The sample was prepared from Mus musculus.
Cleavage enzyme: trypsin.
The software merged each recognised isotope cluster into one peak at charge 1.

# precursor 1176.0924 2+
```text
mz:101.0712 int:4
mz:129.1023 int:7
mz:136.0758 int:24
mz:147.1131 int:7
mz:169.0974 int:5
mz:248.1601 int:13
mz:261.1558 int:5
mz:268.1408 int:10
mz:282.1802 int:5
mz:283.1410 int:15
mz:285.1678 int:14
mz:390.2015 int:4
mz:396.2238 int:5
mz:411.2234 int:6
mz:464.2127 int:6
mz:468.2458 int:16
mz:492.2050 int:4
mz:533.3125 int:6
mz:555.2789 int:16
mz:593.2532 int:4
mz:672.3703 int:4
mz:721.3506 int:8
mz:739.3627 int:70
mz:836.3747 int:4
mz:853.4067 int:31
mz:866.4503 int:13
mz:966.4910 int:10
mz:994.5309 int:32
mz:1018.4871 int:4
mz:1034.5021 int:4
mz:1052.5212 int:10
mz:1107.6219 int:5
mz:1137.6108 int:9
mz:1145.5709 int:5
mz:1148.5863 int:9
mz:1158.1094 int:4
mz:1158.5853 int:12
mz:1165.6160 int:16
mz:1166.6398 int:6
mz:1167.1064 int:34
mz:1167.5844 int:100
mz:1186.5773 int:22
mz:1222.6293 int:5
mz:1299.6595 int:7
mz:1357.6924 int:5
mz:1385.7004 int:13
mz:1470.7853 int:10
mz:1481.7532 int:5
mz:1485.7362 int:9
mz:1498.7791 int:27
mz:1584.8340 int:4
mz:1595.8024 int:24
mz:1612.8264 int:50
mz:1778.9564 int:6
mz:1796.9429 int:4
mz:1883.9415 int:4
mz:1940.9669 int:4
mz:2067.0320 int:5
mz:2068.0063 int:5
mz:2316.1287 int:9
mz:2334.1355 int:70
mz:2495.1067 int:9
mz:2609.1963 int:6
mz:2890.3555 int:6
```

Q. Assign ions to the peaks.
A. y1 (147.1131), y2 (248.1601), y3 (411.2234), y4 (468.2458), y5 (555.2789), y7 (739.3627), y8 (853.4067), y9 (966.4910), y11 (1186.5773), y12 (1299.6595), y13 (1485.7362), y19 (2067.0320), b2 (285.1678), b8 (866.4503), b9 (1052.5212), b10 (1165.6160), b11 (1222.6293), b12 (1385.7004), b13 (1498.7791), b14 (1612.8264), b17 (1883.9415), b18 (1940.9669), y1-H2O (129.1023), y7-H2O (721.3506), y8-NH3 (836.3747), b2-NH3 (268.1408), b10-NH3 (1148.5863), b13-NH3 (1481.7532), b14-NH3 (1595.8024), a1 (101.0712), a10 (1137.6108), a13 (1470.7853), a14 (1584.8340), prec-NH3++ (1167.5844), internal PGQ (283.1410), imm. Y (136.0758)

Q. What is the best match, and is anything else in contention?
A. QRPGQGLEWIGYINPSSGYTK - 99%